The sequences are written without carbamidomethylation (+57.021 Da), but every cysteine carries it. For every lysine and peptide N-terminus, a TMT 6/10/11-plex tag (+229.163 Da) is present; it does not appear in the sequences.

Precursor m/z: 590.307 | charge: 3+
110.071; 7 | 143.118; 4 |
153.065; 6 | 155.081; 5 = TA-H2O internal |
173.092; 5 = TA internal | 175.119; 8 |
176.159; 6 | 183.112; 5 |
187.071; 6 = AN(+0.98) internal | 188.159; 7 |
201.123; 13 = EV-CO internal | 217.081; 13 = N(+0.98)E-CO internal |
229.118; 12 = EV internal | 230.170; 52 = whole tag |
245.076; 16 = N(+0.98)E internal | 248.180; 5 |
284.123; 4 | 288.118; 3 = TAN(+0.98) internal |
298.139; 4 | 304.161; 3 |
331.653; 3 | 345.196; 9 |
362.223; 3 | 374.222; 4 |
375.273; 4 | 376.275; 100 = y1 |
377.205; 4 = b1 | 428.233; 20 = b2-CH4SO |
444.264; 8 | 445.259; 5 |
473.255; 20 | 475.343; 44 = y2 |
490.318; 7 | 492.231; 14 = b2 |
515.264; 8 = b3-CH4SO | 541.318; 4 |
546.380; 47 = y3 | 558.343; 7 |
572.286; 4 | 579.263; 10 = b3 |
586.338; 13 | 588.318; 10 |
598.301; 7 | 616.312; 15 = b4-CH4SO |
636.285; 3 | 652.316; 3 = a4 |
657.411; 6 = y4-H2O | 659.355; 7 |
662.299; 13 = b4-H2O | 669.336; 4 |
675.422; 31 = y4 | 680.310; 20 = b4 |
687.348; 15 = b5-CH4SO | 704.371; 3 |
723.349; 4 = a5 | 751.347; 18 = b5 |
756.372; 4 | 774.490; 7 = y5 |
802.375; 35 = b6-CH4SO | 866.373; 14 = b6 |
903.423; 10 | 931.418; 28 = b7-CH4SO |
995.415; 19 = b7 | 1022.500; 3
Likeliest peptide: M(+15.99)DSTAN(+0.98)EVEAVK
Probability correct: 0.99
Lower-ranked matches: none
Theoretical neutral mass: 1767.8966 Da; Explained intensity: 75%; From protein: Protein disulfide-isomerase (P4HB, P07237); Protein's organism: Homo sapiens; Order taken from the database: none

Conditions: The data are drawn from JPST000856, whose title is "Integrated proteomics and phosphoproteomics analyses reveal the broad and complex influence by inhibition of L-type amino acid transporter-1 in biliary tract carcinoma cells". In terms of species, the sample is from Homo sapiens. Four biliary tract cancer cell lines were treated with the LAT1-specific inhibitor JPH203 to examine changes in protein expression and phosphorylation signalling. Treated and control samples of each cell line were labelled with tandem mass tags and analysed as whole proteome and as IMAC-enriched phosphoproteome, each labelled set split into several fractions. Conditions of this sample: strain: KKU-100; material: biliary tract cancer cells; extract: whole proteome. Proteolysis was carried out with trypsin. Run on Q Exactive.